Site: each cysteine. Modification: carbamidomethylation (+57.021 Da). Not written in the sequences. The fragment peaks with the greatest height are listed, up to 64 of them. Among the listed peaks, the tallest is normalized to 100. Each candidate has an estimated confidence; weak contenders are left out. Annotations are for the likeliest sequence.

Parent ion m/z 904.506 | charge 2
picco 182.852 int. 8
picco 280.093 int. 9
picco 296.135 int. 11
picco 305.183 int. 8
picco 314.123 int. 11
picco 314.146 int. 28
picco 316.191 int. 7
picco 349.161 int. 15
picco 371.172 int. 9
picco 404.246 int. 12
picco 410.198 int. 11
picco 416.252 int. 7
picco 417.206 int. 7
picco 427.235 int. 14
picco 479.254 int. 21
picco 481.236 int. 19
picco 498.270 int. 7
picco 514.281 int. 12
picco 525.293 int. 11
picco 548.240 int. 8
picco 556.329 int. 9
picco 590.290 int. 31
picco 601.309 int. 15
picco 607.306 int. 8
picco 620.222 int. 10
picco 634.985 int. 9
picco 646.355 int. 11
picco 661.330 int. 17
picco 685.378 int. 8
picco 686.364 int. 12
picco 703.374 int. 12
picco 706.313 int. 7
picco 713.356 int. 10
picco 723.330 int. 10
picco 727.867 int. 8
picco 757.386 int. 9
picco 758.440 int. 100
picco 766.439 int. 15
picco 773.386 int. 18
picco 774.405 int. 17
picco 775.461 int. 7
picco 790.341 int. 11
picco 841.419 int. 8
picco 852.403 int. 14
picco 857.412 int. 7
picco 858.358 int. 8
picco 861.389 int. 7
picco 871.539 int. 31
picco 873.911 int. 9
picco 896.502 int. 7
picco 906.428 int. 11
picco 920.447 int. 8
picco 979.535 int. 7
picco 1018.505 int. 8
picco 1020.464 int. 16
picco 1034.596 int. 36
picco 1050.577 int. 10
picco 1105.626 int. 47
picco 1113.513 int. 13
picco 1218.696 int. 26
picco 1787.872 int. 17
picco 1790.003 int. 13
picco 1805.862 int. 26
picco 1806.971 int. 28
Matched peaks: [(305.183, "y3"), (404.246, "y4"), (758.440, "y8"), (871.539, "y9"), (1034.596, "y10"), (1105.626, "y11"), (1218.696, "y12"), (766.439, "y15(2+)"), (590.290, "b5"), (703.374, "b6"), (774.405, "b7"), (1050.577, "b9"), (685.378, "b6-18"), (686.364, "b6-17"), (757.386, "b7-17"), (920.447, "b8-17"), (314.146, "internal QGQ")]
Peptide: IYQGQLAYLPVGTVASK [99%]
Elemental formula: C84H134N20O24
Calculated monoisotopic mass: 1806.9880 Da
Share of listed intensity explained: 43%
Bonds covered: 8 of 16
Protein: Sphingosine kinase 1 (Sphk1, Q8CI15)
Residues: 205-221
Organism: Mus musculus
Measured neutral mass: 1806.997 Da
Residues whose order the peaks leave open: I1-Y2, Q3-Q5, P10-T13, A15-K17

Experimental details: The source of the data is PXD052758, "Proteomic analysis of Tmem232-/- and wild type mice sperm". The sample was obtained from Mus musculus. The sample: material: sperm from caudal epididymis; time: 8 weeks old; multiplexed genotypes: Tmem232 knockout and wild type. The peptides result from digestion with trypsin. Instrument: timsTOF Pro. Multiply charged fragments may be listed at their singly charged m/z, since the data were charge-deconvoluted.